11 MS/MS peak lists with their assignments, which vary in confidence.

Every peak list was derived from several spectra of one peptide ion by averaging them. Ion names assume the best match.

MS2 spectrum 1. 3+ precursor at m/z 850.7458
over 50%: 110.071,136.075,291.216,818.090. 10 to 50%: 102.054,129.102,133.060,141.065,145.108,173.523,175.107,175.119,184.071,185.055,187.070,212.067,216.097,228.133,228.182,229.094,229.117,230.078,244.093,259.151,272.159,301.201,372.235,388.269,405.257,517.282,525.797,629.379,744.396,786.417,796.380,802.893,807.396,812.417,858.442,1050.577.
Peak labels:
* 175.12 = y1
* 629.38 = y5
* 744.40 = y6
* 858.44 = y7
* 259.15 = b1
* 372.24 = b2
* 1050.58 = b6
* 525.80 = b6^2+
* 517.28 = b6-NH3^2+
* 818.09 = parent-H3PO4^3+
* 102.05 = E immonium
* 136.08 = Y immonium
* 145.11 = cleaved tag
Proposed peptides:
- (+144.10)-NIK(+144.10)YENPSNT(+79.97)YNDLLNNR (confidence 45%)
- (+144.10)-NIK(+144.10)YENPS(+79.97)NTYNDLLNNR (confidence 35%)
- (+144.10)-NIK(+144.10)YENPSNTY(+79.97)NDLLNNR (confidence 10%)
These differ only in where the modification sits.

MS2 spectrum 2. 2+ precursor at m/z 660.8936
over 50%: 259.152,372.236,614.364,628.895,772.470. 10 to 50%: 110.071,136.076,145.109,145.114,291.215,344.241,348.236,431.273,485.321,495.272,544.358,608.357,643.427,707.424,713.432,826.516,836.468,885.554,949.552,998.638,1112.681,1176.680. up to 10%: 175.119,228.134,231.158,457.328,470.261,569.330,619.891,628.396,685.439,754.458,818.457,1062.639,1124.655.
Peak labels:
* 291.22 = y1
* 348.24 = y2
* 495.27 = y3
* 608.36 = y4
* 707.42 = y5
* 836.47 = y6
* 949.55 = y7
* 1062.64 = y8
* 259.15 = b1
* 372.24 = b2
* 485.32 = b3
* 614.36 = b4
* 713.43 = b5
* 826.52 = b6
* 431.27 = y3-CH4SO
* 544.36 = y4-CH4SO
* 643.43 = y5-CH4SO
* 772.47 = y6-CH4SO
* 818.46 = y6-H2O
* 885.55 = y7-CH4SO
* 998.64 = y8-CH4SO
* 231.16 = a1
* 344.24 = a2
* 457.33 = a3
* 685.44 = a5
* 628.90 = parent-CH4SO^2+
* 145.11 = cleaved tag
Proposed peptides:
- (+144.10)-NIIEVLM(+15.99)GK(+144.10) (confidence 99%)
Calculated monoisotopic mass: 1319.7726 Da; Share of listed intensity explained: 84%; Stretches of unproven order: none

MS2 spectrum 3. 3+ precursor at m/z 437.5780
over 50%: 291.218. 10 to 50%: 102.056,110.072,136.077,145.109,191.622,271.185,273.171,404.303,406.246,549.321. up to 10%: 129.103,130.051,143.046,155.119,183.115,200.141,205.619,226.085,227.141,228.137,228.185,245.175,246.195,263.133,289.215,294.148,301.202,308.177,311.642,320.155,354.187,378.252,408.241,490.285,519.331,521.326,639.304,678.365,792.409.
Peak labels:
* 291.22 = y1
* 406.25 = y2
* 519.33 = y3
* 273.17 = b1
* 549.32 = b3
* 678.37 = b4
* 792.41 = b5
* 245.18 = a1
* 408.24 = a2
* 521.33 = a3
* 200.14 = NI-CO internal
* 228.14 = NI internal
* 102.06 = E immonium
* 136.08 = Y immonium
* 145.11 = cleaved tag
Proposed peptides:
- (+144.10)-QYLENIDK(+144.10) (confidence 99%)
Calculated monoisotopic mass: 1309.7122 Da; Share of listed intensity explained: 65%; Stretches of unproven order: Y2-L3

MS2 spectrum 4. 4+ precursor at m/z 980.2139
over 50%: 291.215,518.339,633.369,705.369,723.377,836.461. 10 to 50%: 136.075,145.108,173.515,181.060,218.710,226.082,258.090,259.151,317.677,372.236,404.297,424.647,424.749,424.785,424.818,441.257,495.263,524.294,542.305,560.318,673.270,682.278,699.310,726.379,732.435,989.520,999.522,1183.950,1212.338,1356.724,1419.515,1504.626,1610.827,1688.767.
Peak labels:
* 291.22 = y1
* 404.30 = y2
* 518.34 = y3
* 633.37 = y4
* 732.44 = y5
* 989.52 = y7
* 495.26 = y7^2+
* 259.15 = b1
* 372.24 = b2
* 560.32 = b4
* 723.38 = b5
* 836.46 = b6
* 999.52 = b7
* 441.26 = b3-H2O
* 542.31 = b4-H2O
* 705.37 = b5-H2O
* 258.09 = PC(+57.02) internal
* 699.31 = PC(+57.02)VDNI internal
* 136.08 = Y immonium
* 145.11 = cleaved tag
Proposed peptides:
- (+144.10)-NISTYIYSTENIQDNQNVEDNQNSPC(+57.02)VDNIK(+144.10) (confidence 90%)
Calculated monoisotopic mass: 3916.8265 Da; Share of listed intensity explained: 69%; Stretches of unproven order: S3-T4, S8-S24, P25-C26

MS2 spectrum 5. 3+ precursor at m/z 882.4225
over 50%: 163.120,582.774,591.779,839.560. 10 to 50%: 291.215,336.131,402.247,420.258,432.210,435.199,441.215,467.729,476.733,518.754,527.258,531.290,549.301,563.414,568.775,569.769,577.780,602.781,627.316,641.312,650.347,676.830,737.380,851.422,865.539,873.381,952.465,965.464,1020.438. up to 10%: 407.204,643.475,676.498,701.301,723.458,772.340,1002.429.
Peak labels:
* 291.22 = y1
* 420.26 = y2
* 549.30 = y3
* 650.35 = y4
* 737.38 = y5
* 851.42 = y6
* 965.46 = y7
* 441.22 = b7^2+
* 952.47 = b8
* 476.73 = b8^2+
* 527.26 = b9^2+
* 591.78 = b10^2+
* 641.31 = b11^2+
* 676.83 = b12^2+
* 402.25 = y2-H2O
* 531.29 = y3-H2O
* 602.78 = y9-H2O^2+
* 432.21 = b7-H2O^2+
* 467.73 = b8-H2O^2+
* 582.77 = b10-H2O^2+
Proposed peptides:
- (+144.10)-Q(-17.03)SHVTNSATEVAAQENNSTEEK(+144.10) (confidence 99%)
Calculated monoisotopic mass: 2644.2456 Da; Share of listed intensity explained: 63%; Stretches of unproven order: Q1-S7, A13-E15

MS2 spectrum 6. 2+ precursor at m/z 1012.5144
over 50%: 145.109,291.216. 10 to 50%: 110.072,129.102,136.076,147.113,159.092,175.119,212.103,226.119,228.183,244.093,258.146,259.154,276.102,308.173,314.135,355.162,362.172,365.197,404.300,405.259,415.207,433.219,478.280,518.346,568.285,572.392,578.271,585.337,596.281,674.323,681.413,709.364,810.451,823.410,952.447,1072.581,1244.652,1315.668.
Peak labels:
* 291.22 = y1
* 405.26 = y2
* 518.35 = y3
* 681.41 = y4
* 810.45 = y5
* 1072.58 = y7
* 1315.67 = y9
* 259.15 = b1
* 433.22 = b3
* 596.28 = b4
* 709.36 = b5
* 823.41 = b6
* 952.45 = b7
* 415.21 = b3-H2O
* 578.27 = b4-H2O
* 568.29 = a4
* 244.09 = NE internal
* 136.08 = Y immonium
* 145.11 = cleaved tag
Proposed peptides:
- (+144.10)-NSSYINEYVEYLNK(+144.10) (confidence 99%)
Calculated monoisotopic mass: 2023.0142 Da; Share of listed intensity explained: 56%; Stretches of unproven order: Y8-V9

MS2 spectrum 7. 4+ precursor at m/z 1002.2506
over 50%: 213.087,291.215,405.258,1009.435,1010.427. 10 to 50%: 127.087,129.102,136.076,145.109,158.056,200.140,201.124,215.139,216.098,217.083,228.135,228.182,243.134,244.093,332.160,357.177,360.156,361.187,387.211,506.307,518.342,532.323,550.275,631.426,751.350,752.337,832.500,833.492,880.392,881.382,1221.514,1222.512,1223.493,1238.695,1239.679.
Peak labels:
* 291.22 = y1
* 405.26 = y2
* 518.34 = y3
* 631.43 = y4
* 832.50 = y6
* 1238.70 = y10
* 387.21 = b2
* 550.28 = b3
* 751.35 = b5
* 880.39 = b6
* 1009.44 = b7
* 1221.51 = b9
* 200.14 = LN-CO internal
* 201.12 = IS internal
* 213.09 = PD internal
* 215.14 = EI-CO internal
* 216.10 = NT internal
* 217.08 = SE internal
* 228.14 = LN internal
* 243.13 = EI internal
* 244.09 = NE internal
* 357.18 = IEN internal
* 360.16 = PDF internal
* 136.08 = Y immonium
* 145.11 = cleaved tag
* 833.49 = y6 isotope
* 881.38 = b6 isotope
* 1010.43 = b7 isotope
* 1222.51 = b9 isotope
* 1239.68 = y10 isotope
Proposed peptides:
- (+144.10)-NQYSNEEPDFISSLNTSEIIENVSATFSNLINK(+144.10) (confidence 90%)
Calculated monoisotopic mass: 4004.9735 Da; Share of listed intensity explained: 83%; Stretches of unproven order: N1-Q2, S4-N5, P8-D9, F10-V23, S24-F27, S28-N29

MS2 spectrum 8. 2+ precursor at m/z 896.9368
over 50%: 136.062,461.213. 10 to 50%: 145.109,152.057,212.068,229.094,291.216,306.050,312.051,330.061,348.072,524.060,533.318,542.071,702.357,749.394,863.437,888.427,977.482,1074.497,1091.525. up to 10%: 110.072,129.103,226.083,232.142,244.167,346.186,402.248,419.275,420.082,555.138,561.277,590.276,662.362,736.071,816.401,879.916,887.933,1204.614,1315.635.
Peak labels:
* 291.22 = y1
* 419.28 = y2
* 533.32 = y3
* 662.36 = y4
* 749.39 = y5
* 863.44 = y6
* 977.48 = y7
* 1091.53 = y8
* 1204.61 = y9
* 232.14 = b1
* 346.19 = b2
* 461.21 = b3
* 702.36 = b5
* 816.40 = b6
* 402.25 = y2-NH3
* 1074.50 = y8-NH3
* 1315.64 = y10-NH3
* 887.93 = parent-H2O^2+
* 888.43 = parent-NH3^2+
* 229.09 = NN internal
* 145.11 = cleaved tag
Proposed peptides:
- (+144.10)-SNDQINNNSENQK(+144.10) (confidence 99%)
Calculated monoisotopic mass: 1791.8591 Da; Share of listed intensity explained: 51%; Stretches of unproven order: none

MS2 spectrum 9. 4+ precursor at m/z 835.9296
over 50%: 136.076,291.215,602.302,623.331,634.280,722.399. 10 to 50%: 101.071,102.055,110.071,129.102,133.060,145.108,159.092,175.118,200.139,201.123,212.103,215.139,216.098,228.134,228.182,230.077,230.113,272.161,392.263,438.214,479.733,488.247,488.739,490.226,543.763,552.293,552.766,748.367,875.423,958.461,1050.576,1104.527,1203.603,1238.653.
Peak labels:
* 291.22 = y1
* 392.26 = y2
* 552.29 = y3
* 623.33 = y4
* 722.40 = y5
* 1050.58 = y8
* 1238.65 = y10
* 490.23 = b3
* 634.28 = b5
* 875.42 = b7
* 1104.53 = b9
* 1203.60 = b10
* 958.46 = b8-H2O
* 200.14 = QV-CO internal
* 201.12 = LS internal
* 212.10 = QT-H2O internal
* 216.10 = SQ internal
* 228.13 = QV internal
* 230.11 = QT internal
* 272.16 = ALS internal
* 101.07 = Q immonium
* 102.06 = E immonium
* 145.11 = cleaved tag
Proposed peptides:
- (+144.10)-TEDSGLQTQVIAAATQC(+57.02)ALSTSQLVAC(+57.02)TK(+144.10) (confidence 90%)
Calculated monoisotopic mass: 3339.6894 Da; Share of listed intensity explained: 64%; Stretches of unproven order: T1-D3, S4-G5, L6-Q7, T8-Q9, I11-L19, S20-T21, S22-L24

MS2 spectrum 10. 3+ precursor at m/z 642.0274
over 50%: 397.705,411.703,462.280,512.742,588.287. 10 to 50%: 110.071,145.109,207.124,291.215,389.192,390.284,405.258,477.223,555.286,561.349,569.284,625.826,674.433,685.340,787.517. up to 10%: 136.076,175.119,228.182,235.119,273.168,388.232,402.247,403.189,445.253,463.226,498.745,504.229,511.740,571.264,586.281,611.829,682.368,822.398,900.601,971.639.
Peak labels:
* 291.22 = y1
* 405.26 = y2
* 462.28 = y3
* 561.35 = y4
* 674.43 = y5
* 787.52 = y6
* 900.60 = y7
* 971.64 = y8
* 273.17 = b1
* 588.29 = b4
* 685.34 = b5
* 822.40 = b6
* 411.70 = b6^2+
* 477.22 = b7^2+
* 512.74 = b8^2+
* 569.28 = b9^2+
* 625.83 = b10^2+
* 682.37 = b11^2+
* 388.23 = y2-NH3
* 445.25 = y3-NH3
* 571.26 = b4-NH3
* 403.19 = b6-NH3^2+
* 504.23 = b8-NH3^2+
* 207.12 = PH-CO internal
* 235.12 = PH internal
* 110.07 = H immonium
* 145.11 = cleaved tag
Proposed peptides:
- (+144.10)-QNSNPHMAIILVGNK(+144.10) (confidence 99%)
Calculated monoisotopic mass: 1923.0604 Da; Share of listed intensity explained: 81%; Stretches of unproven order: N2-N4

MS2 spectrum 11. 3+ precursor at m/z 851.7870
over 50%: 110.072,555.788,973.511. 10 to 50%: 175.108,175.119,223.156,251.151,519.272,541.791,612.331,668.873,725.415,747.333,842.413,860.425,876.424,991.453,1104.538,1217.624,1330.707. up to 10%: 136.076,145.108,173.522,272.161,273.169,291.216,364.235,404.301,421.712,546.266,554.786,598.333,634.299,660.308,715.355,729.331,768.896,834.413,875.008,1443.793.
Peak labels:
* 175.12 = y1
* 519.27 = y4
* 634.30 = y5
* 876.42 = y7
* 991.45 = y8
* 1104.54 = y9
* 1217.62 = y10
* 1330.71 = y11
* 1443.79 = y12
* 273.17 = b1
* 546.27 = b4
* 660.31 = b5
* 860.43 = b7
* 973.51 = b8
* 555.79 = b9^2+
* 612.33 = b10^2+
* 668.87 = b11^2+
* 725.42 = b12^2+
* 729.33 = b6-H2O
* 842.41 = b7-H2O
* 223.16 = LH-CO internal
* 251.15 = LH internal
* 364.24 = LLH internal
* 110.07 = H immonium
* 145.11 = cleaved tag
Proposed peptides:
- (+144.10)-QSGENSLLHIIILDEIDAIC(+57.02)R (confidence 99%)
Calculated monoisotopic mass: 2552.3390 Da; Share of listed intensity explained: 82%; Stretches of unproven order: S2-E4, S6-L7, E15-I16, A18-C20

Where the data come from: Taxon: Plasmodium falciparum. Fragmentation type: HCD.